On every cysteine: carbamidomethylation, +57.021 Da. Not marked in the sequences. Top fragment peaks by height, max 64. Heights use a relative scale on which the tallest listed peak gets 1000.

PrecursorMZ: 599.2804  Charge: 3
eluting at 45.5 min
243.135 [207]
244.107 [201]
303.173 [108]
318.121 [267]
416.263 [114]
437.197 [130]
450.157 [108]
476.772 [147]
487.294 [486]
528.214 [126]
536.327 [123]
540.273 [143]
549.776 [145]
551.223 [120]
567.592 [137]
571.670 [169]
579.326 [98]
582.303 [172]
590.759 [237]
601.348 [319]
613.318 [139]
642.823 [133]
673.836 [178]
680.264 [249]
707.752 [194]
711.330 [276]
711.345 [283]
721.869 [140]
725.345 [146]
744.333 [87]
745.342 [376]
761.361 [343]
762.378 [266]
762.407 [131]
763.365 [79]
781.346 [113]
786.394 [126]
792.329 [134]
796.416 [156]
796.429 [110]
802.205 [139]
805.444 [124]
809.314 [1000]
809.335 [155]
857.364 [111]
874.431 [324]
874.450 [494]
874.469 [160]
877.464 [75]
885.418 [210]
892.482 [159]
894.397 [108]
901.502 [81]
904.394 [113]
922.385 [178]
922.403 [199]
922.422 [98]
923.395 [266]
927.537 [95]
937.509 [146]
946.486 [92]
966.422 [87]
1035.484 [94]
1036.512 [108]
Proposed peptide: RLS(+79.97)ENEIICNALQR
Estimated confidence: 0.99
Modified residues: phosphorylation on S3; Error: -14.1 ppm; Intensity explained: 41%; Cleavages seen: 9 of 13; Protein's organism: Homo sapiens; Observed mass: 1794.819 Da; Order taken from the database: R1-S3, E4-N5, Q13-R14
Fragment assignments:
243.135 [207] [unassigned]
244.107 [201] [unassigned]
303.173 [108] [y2]
318.121 [267] [unassigned]
416.263 [114] [y3]
437.197 [130] [b3]
450.157 [108] [unassigned]
476.772 [147] [unassigned]
487.294 [486] [y4]
528.214 [126] [unassigned]
536.327 [123] [unassigned]
540.273 [143] [unassigned]
549.776 [145] [y9-H2O++]
551.223 [120] [unassigned]
567.592 [137] [unassigned]
571.670 [169] [unassigned]
579.326 [98] [unassigned]
582.303 [172] [b5-H3PO4]
590.759 [237] [unassigned]
601.348 [319] [y5]
613.318 [139] [unassigned]
642.823 [133] [unassigned]
673.836 [178] [unassigned]
680.264 [249] [b5]
707.752 [194] [unassigned]
711.330 [276] [unassigned]
711.345 [283] [b6-H3PO4]
721.869 [140] [unassigned]
725.345 [146] [unassigned]
744.333 [87] [y6-NH3]
745.342 [376] [unassigned]
761.361 [343] [y6]
762.378 [266] [b13-H3PO4++]
762.407 [131] [unassigned]
763.365 [79] [unassigned]
781.346 [113] [unassigned]
786.394 [126] [unassigned]
792.329 [134] [unassigned]
796.416 [156] [unassigned]
796.429 [110] [unassigned]
802.205 [139] [unassigned]
805.444 [124] [unassigned]
809.314 [1000] [b6]
809.335 [155] [unassigned]
857.364 [111] [unassigned]
874.431 [324] [unassigned]
874.450 [494] [y7]
874.469 [160] [unassigned]
877.464 [75] [unassigned]
885.418 [210] [unassigned]
892.482 [159] [unassigned]
894.397 [108] [a7]
901.502 [81] [unassigned]
904.394 [113] [b7-H2O]
922.385 [178] [unassigned]
922.403 [199] [b7]
922.422 [98] [unassigned]
923.395 [266] [unassigned]
927.537 [95] [unassigned]
937.509 [146] [b8-H3PO4]
946.486 [92] [unassigned]
966.422 [87] [unassigned]
1035.484 [94] [b8]
1036.512 [108] [unassigned]

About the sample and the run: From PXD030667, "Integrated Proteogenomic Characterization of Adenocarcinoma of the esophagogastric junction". The sample derives from Homo sapiens. Digestion enzyme: trypsin. Note that the instrument was autoflex.